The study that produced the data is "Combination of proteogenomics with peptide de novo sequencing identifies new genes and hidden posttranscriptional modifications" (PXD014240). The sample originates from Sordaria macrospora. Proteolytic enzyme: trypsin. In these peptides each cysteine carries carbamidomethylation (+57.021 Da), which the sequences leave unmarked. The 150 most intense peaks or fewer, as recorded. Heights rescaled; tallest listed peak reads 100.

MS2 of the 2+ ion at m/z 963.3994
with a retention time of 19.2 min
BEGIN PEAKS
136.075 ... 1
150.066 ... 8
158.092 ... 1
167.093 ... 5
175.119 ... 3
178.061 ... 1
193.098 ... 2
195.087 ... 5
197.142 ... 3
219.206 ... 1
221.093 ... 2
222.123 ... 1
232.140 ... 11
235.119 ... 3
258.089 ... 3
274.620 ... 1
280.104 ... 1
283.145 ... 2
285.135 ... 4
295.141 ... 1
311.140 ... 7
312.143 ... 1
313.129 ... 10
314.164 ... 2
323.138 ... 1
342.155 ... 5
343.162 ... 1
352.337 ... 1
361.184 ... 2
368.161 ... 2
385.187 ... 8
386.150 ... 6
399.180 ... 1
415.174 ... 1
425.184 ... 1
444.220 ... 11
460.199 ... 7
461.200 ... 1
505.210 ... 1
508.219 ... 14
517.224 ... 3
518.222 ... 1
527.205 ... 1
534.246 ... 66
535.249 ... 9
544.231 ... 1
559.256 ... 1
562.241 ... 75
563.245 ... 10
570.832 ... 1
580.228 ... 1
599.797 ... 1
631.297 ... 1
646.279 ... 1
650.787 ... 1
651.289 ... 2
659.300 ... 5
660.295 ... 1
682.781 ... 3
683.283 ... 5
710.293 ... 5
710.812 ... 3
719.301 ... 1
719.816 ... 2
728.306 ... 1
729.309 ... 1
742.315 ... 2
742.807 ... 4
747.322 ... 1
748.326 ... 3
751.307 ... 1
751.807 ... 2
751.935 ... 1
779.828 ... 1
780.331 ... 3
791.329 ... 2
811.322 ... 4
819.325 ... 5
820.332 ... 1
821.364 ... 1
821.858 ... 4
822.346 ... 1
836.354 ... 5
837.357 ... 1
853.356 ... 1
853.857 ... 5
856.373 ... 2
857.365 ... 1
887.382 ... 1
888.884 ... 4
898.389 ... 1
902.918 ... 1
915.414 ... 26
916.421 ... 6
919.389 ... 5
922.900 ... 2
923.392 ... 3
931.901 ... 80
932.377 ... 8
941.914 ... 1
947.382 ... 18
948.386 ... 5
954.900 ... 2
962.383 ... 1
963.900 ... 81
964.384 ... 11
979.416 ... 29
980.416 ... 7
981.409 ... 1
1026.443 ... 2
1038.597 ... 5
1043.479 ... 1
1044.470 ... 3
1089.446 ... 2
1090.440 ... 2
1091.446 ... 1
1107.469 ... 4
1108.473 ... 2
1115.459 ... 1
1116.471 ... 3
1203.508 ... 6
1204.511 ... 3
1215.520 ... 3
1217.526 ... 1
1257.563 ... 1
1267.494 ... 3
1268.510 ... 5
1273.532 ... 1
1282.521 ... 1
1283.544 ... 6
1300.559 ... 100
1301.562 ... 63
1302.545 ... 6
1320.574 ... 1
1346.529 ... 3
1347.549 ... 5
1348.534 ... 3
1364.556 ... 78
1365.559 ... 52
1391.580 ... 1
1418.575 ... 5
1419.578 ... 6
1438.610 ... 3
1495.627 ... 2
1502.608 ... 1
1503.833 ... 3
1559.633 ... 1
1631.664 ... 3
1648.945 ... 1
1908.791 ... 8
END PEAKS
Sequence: GYFGHPCQPATSDM(+15.99)EGR
Conf.: 0.99
Molecular formula: C80H116N24O28S2; Error: +0.5 ppm; Matched intensity: 63%; Cleavages seen: 12 of 16; Stretches of unproven order: G1-Y2, P9-A10, T11-D13
Labelled peaks: y1 at 175.119; y2 at 232.140; y3 at 361.184; y4 at 508.219; y7 at 811.322; y9 at 979.416; y10 at 1107.469; y11 at 1267.494; y12 at 1364.556; y12²⁺ at 682.781; y13²⁺ at 751.307; y14²⁺ at 779.828; y15²⁺ at 853.356; b2 at 221.093; b3 at 368.161; b4 at 425.184; b5 at 562.241; b6 at 659.300; b7 at 819.325; b8 at 947.382; b13 at 1418.575; y1-NH3 at 158.092; y4-CH4SO at 444.220; y6-CH4SO at 646.279; y9-CH4SO at 915.414; y10-CH4SO at 1043.479; y10-NH3 at 1090.440; y11-CH4SO at 1203.508; y12-CH4SO at 1300.559; y12-CH4SO²⁺ at 650.787; y13-H2O²⁺ at 742.315; y13-NH3²⁺ at 742.807; b5-H2O at 544.231; a2 at 193.098; a5 at 534.246; a6 at 631.297; a7 at 791.329; a8 at 919.389; internal-FGH at 342.155; internal-PCQ at 386.150; imm(Y) at 136.075; internal-FGH+i at 343.162; a5+i at 535.249; b5+i at 563.245; b7+i at 820.332; y9-CH4SO+i at 916.421; b8+i at 948.386; y9+i at 980.416; y10-NH3+i at 1091.446; y10+i at 1108.473; y11-CH4SO+i at 1204.511; y12-CH4SO+i at 1301.562; y12+i at 1365.559; b13+i at 1419.578